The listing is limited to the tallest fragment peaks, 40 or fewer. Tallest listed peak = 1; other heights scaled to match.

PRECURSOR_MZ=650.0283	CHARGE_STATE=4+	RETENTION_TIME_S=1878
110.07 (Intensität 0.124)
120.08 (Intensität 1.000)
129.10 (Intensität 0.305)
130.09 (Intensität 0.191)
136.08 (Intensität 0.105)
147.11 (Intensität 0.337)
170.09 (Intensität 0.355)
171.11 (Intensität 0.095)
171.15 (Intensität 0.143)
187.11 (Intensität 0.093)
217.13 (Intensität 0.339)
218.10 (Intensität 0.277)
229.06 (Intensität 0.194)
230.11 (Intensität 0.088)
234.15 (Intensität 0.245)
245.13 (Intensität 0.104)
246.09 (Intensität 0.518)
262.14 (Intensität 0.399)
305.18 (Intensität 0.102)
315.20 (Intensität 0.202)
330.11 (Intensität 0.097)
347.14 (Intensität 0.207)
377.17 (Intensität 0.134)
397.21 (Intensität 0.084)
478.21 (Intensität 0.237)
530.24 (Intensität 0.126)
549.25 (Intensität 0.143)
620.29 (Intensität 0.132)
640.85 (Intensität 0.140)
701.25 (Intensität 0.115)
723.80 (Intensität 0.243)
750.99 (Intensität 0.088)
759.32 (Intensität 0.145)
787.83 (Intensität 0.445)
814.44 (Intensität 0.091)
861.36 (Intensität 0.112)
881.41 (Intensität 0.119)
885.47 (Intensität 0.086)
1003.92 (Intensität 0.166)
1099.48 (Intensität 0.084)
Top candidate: NMTPFGGGNFTNTCAATENCGGFASK (90%)
Mods: none | Molecular formula: C108H161N31O38S3 | Theoretical neutral mass: 2596.0781 Da | Precursor error: +2.3 ppm | Matched intensity: 58% | Backbone bonds with an ion: 8 of 25 | Measured neutral mass: 2596.084 Da | Order not shown by the fragments: N1-M2, P4-F5, G6-N9, T11-F23
Annotation:
* 147.11 = y1+
* 234.15 = y2+
* 305.18 = y3+
* 787.83 = y16++
* 861.36 = y17++
* 1003.92 = y21++
* 246.09 = b2+
* 347.14 = b3+
* 129.10 = y1-H2O+
* 130.09 = y1-NH3+
* 229.06 = b2-NH3+
* 330.11 = b3-NH3+
* 218.10 = a2+
* 217.13 = internal-PF-CO
* 245.13 = internal-PF
* 530.24 = internal-PFGGGN
* 120.08 = F immonium

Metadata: Cleaved with trypsin. Instrument for these spectra: Q Exactive.